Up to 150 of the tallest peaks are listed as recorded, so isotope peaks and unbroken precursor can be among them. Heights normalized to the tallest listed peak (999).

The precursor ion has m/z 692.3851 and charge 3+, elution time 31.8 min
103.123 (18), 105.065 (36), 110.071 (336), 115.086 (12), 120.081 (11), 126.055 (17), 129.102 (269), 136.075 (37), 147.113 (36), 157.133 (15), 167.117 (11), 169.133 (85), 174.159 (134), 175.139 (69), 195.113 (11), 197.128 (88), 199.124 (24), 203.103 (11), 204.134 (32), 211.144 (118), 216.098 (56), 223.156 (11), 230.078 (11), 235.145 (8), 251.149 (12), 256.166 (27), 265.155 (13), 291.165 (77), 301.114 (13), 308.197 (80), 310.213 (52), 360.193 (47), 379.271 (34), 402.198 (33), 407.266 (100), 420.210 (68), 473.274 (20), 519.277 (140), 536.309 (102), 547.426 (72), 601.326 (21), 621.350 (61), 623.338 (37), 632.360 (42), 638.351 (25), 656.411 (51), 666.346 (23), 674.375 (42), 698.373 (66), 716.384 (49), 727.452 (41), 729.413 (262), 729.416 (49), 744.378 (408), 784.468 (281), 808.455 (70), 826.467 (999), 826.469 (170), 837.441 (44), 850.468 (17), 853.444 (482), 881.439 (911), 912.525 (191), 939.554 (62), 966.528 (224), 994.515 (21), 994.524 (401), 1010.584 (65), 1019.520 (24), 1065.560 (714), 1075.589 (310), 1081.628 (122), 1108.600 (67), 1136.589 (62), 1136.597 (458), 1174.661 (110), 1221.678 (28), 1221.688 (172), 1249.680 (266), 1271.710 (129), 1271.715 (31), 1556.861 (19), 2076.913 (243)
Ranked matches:
#1 SQFRPQHLAALPPLVESGK - 99%
Modifications: none; Formula: C94H151N27O26; Mass error: +0.5 ppm; Share of listed intensity explained: 73%; Bond coverage: 14 of 18; Residues the ladder does not order: S1-Q2, F3-Q6
Peak identities:
y1 147.113
y2 204.134
y3 291.165
y4 420.210
y6 632.360
y7 729.413
y8 826.467
y9 939.554
y10 1010.584
y11 1081.628
b2 216.098
b6 744.378
b7 881.439
b8 994.524
b9 1065.560
b10 1136.597
b11 1249.680
b14 1556.861
y1-H2O 129.102
y4-H2O 402.198
y8-H2O 808.455
a6 716.384
a7 853.444
a8 966.528
a10 1108.600
a11 1221.688
internal-PP-CO 167.117
internal-PP 195.113
internal-LP 211.144
internal-HL-CO 223.156
internal-HL 251.149
internal-LAA 256.166
internal-LPP 308.197
internal-PLV 310.213
internal-PPLV 407.266
internal-RPQH 519.277
internal-PPLVE 536.309
internal-PPLVES 623.338
immonium H 110.071
immonium F 120.081

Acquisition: For digestion, trypsin was used.